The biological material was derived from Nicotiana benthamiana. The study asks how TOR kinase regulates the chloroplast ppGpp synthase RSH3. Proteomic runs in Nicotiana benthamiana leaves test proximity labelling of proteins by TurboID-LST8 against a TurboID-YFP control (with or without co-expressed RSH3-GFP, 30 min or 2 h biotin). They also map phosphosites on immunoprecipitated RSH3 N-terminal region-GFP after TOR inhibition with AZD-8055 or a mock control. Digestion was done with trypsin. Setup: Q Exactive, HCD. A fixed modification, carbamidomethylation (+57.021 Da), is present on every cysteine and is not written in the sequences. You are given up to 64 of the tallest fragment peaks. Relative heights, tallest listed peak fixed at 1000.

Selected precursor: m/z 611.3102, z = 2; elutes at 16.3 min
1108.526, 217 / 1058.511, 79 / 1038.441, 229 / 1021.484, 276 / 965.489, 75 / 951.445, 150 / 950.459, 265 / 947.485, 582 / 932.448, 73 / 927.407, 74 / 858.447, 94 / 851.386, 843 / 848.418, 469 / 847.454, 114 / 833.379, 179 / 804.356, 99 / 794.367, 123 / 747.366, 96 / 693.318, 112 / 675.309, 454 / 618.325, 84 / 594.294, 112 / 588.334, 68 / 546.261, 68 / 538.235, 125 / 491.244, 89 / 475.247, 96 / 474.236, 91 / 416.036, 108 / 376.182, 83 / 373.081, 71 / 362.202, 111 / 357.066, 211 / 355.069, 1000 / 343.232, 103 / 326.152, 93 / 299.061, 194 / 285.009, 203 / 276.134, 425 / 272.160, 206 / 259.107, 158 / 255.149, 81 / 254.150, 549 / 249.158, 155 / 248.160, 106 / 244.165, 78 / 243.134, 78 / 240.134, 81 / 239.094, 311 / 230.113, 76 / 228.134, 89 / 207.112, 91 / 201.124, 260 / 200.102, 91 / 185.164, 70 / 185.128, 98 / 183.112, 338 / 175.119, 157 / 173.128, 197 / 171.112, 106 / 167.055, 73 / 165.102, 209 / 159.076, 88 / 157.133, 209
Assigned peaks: y7+ at 851.386, b3-H2O+ at 254.150, y5-H2O+ at 675.309, b2-H2O+ at 183.112, y9+ at 1021.484, y8+ at 950.459, b2+ at 201.124, y10+ at 1108.526, b3+ at 272.160, a2+ at 173.128, y7-H2O+ at 833.379, y6+ at 794.367, y5+ at 693.318, y3+ at 362.202, y2+ at 248.160, y4+ at 491.244, internal AVG at 228.134, a3+ at 244.165, y8-H2O+ at 932.448, y10-NH3++ at 546.261
Matches:
#1 LSAVGTW[Oxidation]ENTK (prob. 0.90)
Molecular formula: C53H84N14O19
Theoretical neutral mass: 1220.6037 Da
Precursor error: +1.7 ppm
Explained intensity: 39%
Backbone bonds with an ion: 9 of 10
Protein: Remorin (LOC107810092, A0A076L1Z5)
Protein positions: 86-96
Neutral mass: 1220.606 Da
Residues the ladder does not order: T10-K11